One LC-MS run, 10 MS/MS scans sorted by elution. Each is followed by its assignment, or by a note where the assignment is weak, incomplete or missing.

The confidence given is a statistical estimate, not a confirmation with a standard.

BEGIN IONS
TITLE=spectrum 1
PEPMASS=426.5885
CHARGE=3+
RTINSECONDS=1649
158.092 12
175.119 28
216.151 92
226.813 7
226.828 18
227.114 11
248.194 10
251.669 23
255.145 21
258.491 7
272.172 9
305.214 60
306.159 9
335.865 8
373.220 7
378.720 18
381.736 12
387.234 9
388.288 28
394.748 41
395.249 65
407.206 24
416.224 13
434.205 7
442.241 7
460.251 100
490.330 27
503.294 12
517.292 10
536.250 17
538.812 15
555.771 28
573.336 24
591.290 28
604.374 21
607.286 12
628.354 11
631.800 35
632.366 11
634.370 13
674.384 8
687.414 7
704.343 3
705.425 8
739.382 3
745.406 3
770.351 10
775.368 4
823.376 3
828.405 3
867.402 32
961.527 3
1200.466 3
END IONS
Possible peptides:
1. K[TMTpro]GNTISTPR (very high)
Labelled peaks: 158.09 -> y1-NH3, 175.12 -> y1, 255.15 -> y2-NH3, 272.17 -> y2, 305.21 -> intact tag, 373.22 -> y3, 442.24 -> y4-H2O, 460.25 -> y4, 490.33 -> b2, 573.34 -> y5, 604.37 -> b3, 674.38 -> y6, 687.41 -> b4-H2O, 705.43 -> b4

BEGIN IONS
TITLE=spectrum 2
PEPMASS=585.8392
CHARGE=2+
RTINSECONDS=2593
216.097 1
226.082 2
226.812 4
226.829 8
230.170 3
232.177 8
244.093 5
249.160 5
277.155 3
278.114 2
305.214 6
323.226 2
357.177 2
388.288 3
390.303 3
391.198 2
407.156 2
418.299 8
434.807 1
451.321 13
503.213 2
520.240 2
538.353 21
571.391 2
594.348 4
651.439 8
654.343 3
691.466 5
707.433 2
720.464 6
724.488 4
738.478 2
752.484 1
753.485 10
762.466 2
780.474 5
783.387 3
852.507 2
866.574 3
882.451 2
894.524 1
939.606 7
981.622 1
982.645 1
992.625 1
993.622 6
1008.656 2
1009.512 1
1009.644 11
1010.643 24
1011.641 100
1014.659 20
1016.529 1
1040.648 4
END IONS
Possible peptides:
1. IYNEISK[TMTpro] (very high)
Labelled peaks: 249.16 -> a2, 277.16 -> b2, 305.21 -> intact tag, 391.20 -> b3, 451.32 -> y1, 503.21 -> b4-NH3, 520.24 -> b4, 538.35 -> y2, 651.44 -> y3, 762.47 -> y4-H2O, 780.47 -> y4, 894.52 -> y5

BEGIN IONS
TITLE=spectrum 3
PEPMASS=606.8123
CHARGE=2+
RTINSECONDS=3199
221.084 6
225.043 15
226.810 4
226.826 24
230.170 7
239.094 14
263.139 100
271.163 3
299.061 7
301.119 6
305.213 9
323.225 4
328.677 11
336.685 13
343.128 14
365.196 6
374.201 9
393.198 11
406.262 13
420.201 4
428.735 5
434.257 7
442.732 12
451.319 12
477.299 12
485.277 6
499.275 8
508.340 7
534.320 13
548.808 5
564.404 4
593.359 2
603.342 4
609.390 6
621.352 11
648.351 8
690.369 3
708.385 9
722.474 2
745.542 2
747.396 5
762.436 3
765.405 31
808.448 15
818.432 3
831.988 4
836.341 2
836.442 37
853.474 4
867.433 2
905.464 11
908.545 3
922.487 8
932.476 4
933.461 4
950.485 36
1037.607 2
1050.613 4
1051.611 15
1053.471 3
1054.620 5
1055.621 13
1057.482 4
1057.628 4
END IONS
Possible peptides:
1. [TMTpro]-TAGSSGANPF (very high)
Labelled peaks: 263.14 -> y2, 305.21 -> intact tag, 406.26 -> b1, 477.30 -> b2, 534.32 -> b3, 593.36 -> a4, 603.34 -> b4-H2O, 621.35 -> b4, 690.37 -> b5-H2O, 708.39 -> b5, 747.40 -> b6-H2O, 765.41 -> b6, 808.45 -> a7, 818.43 -> b7-H2O, 836.44 -> b7, 922.49 -> a8, 932.48 -> b8-H2O, 933.46 -> b8-NH3, 950.49 -> b8

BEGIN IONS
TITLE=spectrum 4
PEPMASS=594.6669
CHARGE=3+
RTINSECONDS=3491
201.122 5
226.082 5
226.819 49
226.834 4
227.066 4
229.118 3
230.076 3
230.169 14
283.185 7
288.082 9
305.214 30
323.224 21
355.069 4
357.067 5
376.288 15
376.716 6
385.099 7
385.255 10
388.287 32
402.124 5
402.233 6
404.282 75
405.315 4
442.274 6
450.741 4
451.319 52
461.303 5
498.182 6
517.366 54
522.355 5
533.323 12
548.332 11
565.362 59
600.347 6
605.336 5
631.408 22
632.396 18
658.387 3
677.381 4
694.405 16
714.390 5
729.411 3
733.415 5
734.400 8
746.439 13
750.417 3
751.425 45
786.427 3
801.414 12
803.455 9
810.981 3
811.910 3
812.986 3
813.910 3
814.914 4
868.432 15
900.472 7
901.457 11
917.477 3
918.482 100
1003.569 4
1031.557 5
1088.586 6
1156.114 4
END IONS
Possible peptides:
1. [TMTpro]-VLNN[Deamidated]GDLGENK[TMTpro] (high)
2. [TMTpro]-VLN[Deamidated]NGDLGENK[TMTpro] (very low)
Same sequence; the site is what is uncertain.
Labelled peaks, assuming the first: 201.12 -> internal DL-CO, 229.12 -> internal DL, 230.08 -> internal NN[Deamidated], 283.19 -> y2++, 288.08 -> internal N[Deamidated]GD, 305.21 -> intact tag, 376.29 -> a1, 402.12 -> internal NN[Deamidated]GD, 404.28 -> b1, 451.32 -> y1, 517.37 -> b2, 548.33 -> y2-NH3, 565.36 -> y2, 631.41 -> b3, 677.38 -> y3-NH3, 694.41 -> y3, 729.41 -> b4-NH3, 733.42 -> y4-H2O, 734.40 -> y4-NH3, 746.44 -> b4, 751.43 -> y4, 786.43 -> b5-NH3, 803.46 -> b5, 900.47 -> b6-H2O, 901.46 -> b6-NH3, 918.48 -> b6, 1003.57 -> a7, 1031.56 -> b7, 1088.59 -> b8

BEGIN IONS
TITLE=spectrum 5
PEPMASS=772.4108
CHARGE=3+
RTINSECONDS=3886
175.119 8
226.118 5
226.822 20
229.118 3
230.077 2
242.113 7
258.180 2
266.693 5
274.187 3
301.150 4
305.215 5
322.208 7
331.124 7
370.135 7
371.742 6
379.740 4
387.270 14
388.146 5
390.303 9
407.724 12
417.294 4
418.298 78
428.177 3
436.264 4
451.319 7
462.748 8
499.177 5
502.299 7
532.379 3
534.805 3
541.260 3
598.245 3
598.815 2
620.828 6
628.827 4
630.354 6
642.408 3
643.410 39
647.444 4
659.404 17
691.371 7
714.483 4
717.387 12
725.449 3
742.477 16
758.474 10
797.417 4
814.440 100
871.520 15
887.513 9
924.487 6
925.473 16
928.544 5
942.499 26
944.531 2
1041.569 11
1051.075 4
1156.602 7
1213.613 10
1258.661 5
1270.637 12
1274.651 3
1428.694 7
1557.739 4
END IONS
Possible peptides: unknown

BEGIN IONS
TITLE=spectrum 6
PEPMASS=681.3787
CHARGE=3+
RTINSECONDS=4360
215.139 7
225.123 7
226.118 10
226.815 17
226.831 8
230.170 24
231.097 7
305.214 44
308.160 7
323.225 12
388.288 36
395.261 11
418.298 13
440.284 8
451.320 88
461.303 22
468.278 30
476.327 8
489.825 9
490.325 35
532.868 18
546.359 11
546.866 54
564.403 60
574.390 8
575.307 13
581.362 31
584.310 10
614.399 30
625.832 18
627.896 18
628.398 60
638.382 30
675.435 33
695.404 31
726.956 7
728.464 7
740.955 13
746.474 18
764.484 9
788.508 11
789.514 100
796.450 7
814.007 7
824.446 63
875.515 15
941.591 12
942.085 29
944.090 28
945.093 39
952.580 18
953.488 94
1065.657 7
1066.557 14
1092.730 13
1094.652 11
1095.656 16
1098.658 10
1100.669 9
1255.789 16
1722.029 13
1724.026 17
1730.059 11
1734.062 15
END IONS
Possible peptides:
1. [TMTpro]-YLGGEELTEAE[Dehydrated]IK[TMTpro] (moderate)
2. [TMTpro]-YLGGEELTE[Dehydrated]AEIK[TMTpro] (very low)
3. [TMTpro]-YLGGEELT[Dehydrated]EAEIK[TMTpro] (very low)
Same sequence; the site is what is uncertain.
Labelled peaks, assuming the first: 305.21 -> intact tag, 440.28 -> a1, 451.32 -> y1, 468.28 -> b1, 564.40 -> y2, 581.36 -> b2, 638.38 -> b3, 675.44 -> y3, 695.40 -> b4, 728.46 -> y4-H2O, 746.47 -> y4, 796.45 -> a5, 824.45 -> b5, 875.52 -> y5, 953.49 -> b6

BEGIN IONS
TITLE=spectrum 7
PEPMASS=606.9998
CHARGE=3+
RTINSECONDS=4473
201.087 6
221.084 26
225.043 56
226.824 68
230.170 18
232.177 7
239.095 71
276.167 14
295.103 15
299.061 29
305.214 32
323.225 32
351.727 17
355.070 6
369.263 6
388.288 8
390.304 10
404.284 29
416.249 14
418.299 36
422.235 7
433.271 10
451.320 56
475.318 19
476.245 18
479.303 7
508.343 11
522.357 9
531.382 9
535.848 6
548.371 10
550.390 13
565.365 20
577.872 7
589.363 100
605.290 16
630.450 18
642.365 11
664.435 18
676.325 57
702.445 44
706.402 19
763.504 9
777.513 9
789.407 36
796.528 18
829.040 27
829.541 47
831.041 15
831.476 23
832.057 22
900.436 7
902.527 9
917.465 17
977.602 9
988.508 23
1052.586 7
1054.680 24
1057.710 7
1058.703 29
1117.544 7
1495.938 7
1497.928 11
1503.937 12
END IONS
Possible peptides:
1. [TMTpro]-VANLEAQLAEAQ[Deamidated]TR (very high)
Labelled peaks: 276.17 -> y2, 305.21 -> intact tag, 404.28 -> b1, 475.32 -> b2, 476.25 -> y4, 589.36 -> b3, 605.29 -> y5, 676.33 -> y6, 702.45 -> b4, 789.41 -> y7, 900.44 -> y8-NH3, 902.53 -> b6, 917.47 -> y8, 988.51 -> y9, 1117.54 -> y10

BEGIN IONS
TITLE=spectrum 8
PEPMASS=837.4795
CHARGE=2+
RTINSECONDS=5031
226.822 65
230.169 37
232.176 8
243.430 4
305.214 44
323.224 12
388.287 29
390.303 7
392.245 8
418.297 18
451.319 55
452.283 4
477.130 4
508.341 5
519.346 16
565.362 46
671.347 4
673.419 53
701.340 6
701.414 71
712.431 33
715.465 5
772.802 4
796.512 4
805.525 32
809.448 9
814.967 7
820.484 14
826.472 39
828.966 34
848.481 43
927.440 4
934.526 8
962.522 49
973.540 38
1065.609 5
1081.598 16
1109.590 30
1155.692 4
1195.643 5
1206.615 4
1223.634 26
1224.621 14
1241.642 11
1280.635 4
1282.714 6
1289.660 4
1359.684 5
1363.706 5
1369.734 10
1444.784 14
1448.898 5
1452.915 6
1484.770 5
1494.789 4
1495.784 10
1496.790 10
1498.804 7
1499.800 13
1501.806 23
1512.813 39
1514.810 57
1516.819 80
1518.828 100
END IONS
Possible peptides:
1. [TMTpro]-SD[Dehydrated]VLFNFNK[TMTpro] (high)
Labelled peaks: 305.21 -> intact tag, 392.25 -> b1, 451.32 -> y1, 565.36 -> y2, 673.42 -> a4, 701.41 -> b4, 712.43 -> y3, 809.45 -> y4-NH3, 820.48 -> a5, 826.47 -> y4, 828.97 -> precursor-NH3++, 848.48 -> b5, 934.53 -> a6, 962.52 -> b6, 973.54 -> y5, 1081.60 -> a7, 1109.59 -> b7, 1195.64 -> a8, 1206.62 -> b8-NH3, 1223.63 -> b8, 1282.71 -> y8

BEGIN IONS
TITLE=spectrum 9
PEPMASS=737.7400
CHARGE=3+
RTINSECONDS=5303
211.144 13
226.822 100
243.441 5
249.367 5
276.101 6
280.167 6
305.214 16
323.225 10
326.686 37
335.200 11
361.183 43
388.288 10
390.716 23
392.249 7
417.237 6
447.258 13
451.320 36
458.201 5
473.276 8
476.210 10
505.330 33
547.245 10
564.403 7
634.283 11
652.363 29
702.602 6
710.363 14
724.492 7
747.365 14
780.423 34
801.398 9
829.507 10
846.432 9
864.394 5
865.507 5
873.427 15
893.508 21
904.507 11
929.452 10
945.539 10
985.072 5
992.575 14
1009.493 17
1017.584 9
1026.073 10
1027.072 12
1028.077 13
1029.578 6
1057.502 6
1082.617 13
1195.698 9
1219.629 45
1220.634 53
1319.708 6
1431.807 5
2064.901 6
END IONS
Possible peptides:
1. [TMTpro]-SLM[Oxidation]QLVPIYVLSAN[Deamidated]GER (very high)
Labelled peaks: 305.21 -> intact tag, 361.18 -> y3, 392.25 -> b1, 458.20 -> y4-H2O, 473.28 -> internal VPIY, 476.21 -> y4, 505.33 -> b2, 547.25 -> y5, 634.28 -> y6, 652.36 -> b3, 747.37 -> y7, 780.42 -> b4, 829.51 -> b5-CH4SO, 846.43 -> y8, 865.51 -> a5, 893.51 -> b5, 992.58 -> b6, 1009.49 -> y9, 1219.63 -> y11, 1220.63 -> y11 iso1

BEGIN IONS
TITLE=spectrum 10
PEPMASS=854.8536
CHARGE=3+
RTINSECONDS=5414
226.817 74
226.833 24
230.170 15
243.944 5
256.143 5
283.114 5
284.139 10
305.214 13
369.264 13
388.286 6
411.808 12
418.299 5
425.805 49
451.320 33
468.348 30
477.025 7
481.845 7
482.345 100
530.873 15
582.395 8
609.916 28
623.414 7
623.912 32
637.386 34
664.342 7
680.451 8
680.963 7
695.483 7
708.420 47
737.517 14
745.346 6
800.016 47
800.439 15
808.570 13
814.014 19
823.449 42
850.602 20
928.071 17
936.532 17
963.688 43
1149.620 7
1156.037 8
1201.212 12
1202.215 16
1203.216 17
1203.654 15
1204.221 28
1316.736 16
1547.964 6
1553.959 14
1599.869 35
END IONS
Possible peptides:
1. [TMTpro]-K[TMTpro]LLPWID[Dehydrated]GLLDAGEK[TMTpro] (high)
Labelled peaks: 256.14 -> internal PW-CO, 284.14 -> internal PW, 305.21 -> intact tag, 369.26 -> b1++, 425.81 -> b2++, 451.32 -> y1, 482.35 -> b3++, 530.87 -> b4++, 623.91 -> b5++, 637.39 -> y3, 664.34 -> internal PWID[Dehydrated]GL, 680.45 -> b6++, 708.42 -> y4, 737.52 -> b1, 800.44 -> y12++, 814.01 -> b9++, 823.45 -> y5, 850.60 -> b2, 928.07 -> b11++, 936.53 -> y6, 963.69 -> b3, 1203.65 -> y9, 1316.74 -> y10, 1599.87 -> y12

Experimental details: The digest was prepared with trypsin. Instrument | Orbitrap Fusion Lumos.